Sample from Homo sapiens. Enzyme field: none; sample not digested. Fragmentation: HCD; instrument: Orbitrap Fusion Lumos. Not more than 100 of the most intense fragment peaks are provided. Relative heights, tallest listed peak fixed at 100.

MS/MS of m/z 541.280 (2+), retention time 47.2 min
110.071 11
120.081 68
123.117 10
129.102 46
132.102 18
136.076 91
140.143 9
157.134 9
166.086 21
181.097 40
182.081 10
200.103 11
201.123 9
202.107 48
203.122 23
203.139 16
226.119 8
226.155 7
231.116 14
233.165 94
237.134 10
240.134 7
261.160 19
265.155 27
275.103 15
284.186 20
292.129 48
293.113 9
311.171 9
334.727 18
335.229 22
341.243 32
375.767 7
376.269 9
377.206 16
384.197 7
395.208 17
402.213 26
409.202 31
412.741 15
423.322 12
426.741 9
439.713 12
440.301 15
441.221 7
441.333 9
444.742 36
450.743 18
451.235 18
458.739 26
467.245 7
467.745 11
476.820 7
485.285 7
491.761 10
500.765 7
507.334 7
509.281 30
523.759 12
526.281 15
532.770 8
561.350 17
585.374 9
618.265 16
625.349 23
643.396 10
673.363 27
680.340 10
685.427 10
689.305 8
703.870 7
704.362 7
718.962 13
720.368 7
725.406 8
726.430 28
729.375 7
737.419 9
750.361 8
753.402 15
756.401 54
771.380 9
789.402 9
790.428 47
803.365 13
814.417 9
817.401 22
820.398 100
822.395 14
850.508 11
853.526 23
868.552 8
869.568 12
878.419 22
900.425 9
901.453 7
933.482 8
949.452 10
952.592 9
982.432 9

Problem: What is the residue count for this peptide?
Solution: Its length is 8 residues.

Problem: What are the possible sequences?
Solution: {"YQM[+15.9949]KIHVF": "secure, 99%"}

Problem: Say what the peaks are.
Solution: {"166.086": "y1", "265.155": "y2", "402.213": "y3", "643.396": "y5", "790.428": "y6", "292.129": "b2", "680.340": "b5", "817.401": "b6", "409.202": "b6++", "458.739": "b7++", "726.430": "y6-CH4SO", "901.453": "y7-NH3", "451.235": "y7-NH3++", "275.103": "b2-NH3", "753.402": "b6-CH4SO", "789.402": "a6", "509.281": "prec-CH4SO++", "532.770": "prec-NH3++", "526.281": "int M[+15.9949]KIH", "110.071": "Imm-H", "120.081": "Imm-F", "136.076": "Imm-Y"}
Further peaks fit a co-eluting peptide: FIM[+15.9949]DRAQAL (2+), giving y1 132.102, y2 203.139, b2 261.160, y6 673.363, b6 750.361, y7 820.398, b7 878.419, y8 933.482, b8 949.452